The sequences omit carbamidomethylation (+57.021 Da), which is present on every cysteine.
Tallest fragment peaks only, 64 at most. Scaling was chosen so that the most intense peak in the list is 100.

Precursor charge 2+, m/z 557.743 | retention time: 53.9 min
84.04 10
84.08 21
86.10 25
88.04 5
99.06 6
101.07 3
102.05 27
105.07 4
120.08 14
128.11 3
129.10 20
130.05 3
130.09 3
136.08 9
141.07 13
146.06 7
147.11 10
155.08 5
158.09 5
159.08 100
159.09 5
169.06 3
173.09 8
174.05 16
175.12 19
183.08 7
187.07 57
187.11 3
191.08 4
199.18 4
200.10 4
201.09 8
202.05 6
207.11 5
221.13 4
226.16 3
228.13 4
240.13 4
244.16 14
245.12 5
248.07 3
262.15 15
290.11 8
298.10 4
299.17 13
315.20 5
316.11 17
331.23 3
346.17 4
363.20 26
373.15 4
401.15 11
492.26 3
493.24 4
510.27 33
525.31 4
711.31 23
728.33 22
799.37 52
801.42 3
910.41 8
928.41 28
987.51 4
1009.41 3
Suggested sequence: GEETEEHQR 80%
Peaks accounted for:
| m/z | ion |
|---|---|
| 84.04 | immonium E-H2O |
| 101.07 | immonium Q |
| 102.05 | immonium E |
| 158.09 | y1-NH3 |
| 159.08 | a2 |
| 169.06 | b2-H2O |
| 175.12 | y1 |
| 187.07 | b2 |
| 298.10 | b3-H2O |
| 316.11 | b3 |
| 799.37 | y6 |
| 910.41 | y7-H2O |
| 928.41 | y7 |

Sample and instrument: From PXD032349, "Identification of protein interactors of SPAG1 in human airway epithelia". Sample source (organism): Homo sapiens. Protease used: trypsin. The measurements used Q Exactive HF as the mass spectrometer and HCD for fragmentation.